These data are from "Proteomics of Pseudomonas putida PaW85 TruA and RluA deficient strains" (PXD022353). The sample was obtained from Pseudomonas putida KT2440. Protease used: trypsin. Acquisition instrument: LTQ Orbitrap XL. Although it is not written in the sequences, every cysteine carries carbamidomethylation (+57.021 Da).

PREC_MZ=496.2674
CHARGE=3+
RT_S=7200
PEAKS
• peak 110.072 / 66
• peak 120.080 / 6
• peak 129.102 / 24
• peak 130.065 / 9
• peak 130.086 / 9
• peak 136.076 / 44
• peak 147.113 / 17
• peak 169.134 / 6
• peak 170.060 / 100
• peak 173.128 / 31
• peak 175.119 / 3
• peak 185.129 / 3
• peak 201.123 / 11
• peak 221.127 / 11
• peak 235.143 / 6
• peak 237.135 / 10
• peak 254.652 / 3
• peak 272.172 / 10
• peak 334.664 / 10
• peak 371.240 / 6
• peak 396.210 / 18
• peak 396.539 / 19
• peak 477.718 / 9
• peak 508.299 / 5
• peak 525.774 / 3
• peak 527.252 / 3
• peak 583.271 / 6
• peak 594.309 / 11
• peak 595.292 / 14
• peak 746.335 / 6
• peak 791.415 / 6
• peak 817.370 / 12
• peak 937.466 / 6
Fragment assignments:
mz,ion
175.119,y1 +R
272.172,y2 +P
371.240,y3 +V
508.299,y4 +H
254.652,y4++
937.466,y8
525.774,y9++ +L
594.309,y10++ +H
396.539,y10+++
201.123,b2 +VT
173.128,a2
110.072,imm(H)
First choice: VTVHLGEGWHVPR
Match probability: 99%
Close rivals: none
Modifications: none | Mass error: -2.5 ppm | Explained intensity: 35% | Protein match: Ribosomal RNA large subunit methyltransferase J (rlmJ, Q88D82) | Position in protein: 136-148 | Protein's organism: Pseudomonas putida | Order not fixed by the main ion series: V1-T2, G6-W9